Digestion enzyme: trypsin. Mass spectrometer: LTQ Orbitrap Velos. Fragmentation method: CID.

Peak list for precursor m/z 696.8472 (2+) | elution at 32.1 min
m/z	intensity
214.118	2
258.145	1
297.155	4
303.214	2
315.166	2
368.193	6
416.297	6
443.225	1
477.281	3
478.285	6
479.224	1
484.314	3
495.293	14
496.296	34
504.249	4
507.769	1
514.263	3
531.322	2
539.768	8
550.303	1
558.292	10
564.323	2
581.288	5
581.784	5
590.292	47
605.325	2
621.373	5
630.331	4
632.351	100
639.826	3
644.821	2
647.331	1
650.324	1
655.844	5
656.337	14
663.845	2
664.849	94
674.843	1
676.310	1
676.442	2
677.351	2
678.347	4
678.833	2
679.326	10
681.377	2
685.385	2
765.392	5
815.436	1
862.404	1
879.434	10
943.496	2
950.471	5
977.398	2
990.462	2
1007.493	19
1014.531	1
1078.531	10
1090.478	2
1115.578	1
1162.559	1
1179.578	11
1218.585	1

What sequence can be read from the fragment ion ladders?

The precursor at m/z 696.8472 with charge 2+ has a neutral mass of 1391.680 Da.

y ions: C-terminus first, starting mass water plus a proton (19.018):
y2 303.214: +284.196 = a gap (could be K + R, in either order)
y3 416.297: +113.083 = L/I
y4 531.322: +115.025 = D
y6 765.392: +234.070 = a gap (could be M(+15.99) + S, in either order)
y7 879.434: +114.042 = N
y8 950.471: +71.037 = A
y9 1007.493: +57.022 = G
y10 1078.531: +71.038 = A
y11 1179.578: +101.047 = T
MH+ exceeds the last y ion by 213.11, corresponding to a gap (could be G + R, or N + V, in either order)

Reading the b ions from the N-terminus, with a proton (1.007) as the start:
b2 214.118: +213.111 = a gap (could be G + R, or N + V, in either order)
b3 315.166: +101.048 = T
b(n) 443.225: +128.059 = a gap (could be Q, or A + G, in either order)
b(n) 514.263: +71.038 = A
b(n) 977.398: +463.135 = a stretch that the mass alone does not identify
b(n) 1090.478: +113.080 = L/I
b(n) 1218.585: +128.107 = K
Final b -> MH+ less water: 156.09 = R

Result: [213.111]TAGAN[234.070]DLKR, incomplete where a mass is shown. L is written for L/I.

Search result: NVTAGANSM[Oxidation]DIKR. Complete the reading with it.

213.111 = NV (calculated 213.111)
234.070 = SM[Oxidation] (calculated 234.067)
The whole peptide comes to 1391.683 Da, against 1391.680 measured.

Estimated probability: 99%
Ion assignments: 303.214 y2, 416.297 y3, 531.322 y4, 765.392 y6, 879.434 y7, 950.471 y8, 1007.493 y9, 504.249 y9 2+, 1078.531 y10, 539.768 y10 2+, 1179.578 y11, 590.292 y11 2+, 639.826 y12 2+, 214.118 b2, 315.166 b3, 443.225 b5, 514.263 b6, 977.398 b10, 1090.478 b11, 1218.585 b12, 815.436 y7-CH4SO, 862.404 y7-NH3, 943.496 y9-CH4SO, 990.462 y9-NH3, 1014.531 y10-CH4SO, 507.769 y10-CH4SO 2+, 1115.578 y11-CH4SO, 1162.559 y11-NH3, 558.292 y11-CH4SO 2+, 581.288 y11-H2O 2+, 581.784 y11-NH3 2+, 297.155 b3-H2O, 368.193 b4-H2O, 664.849 precursor-CH4SO 2+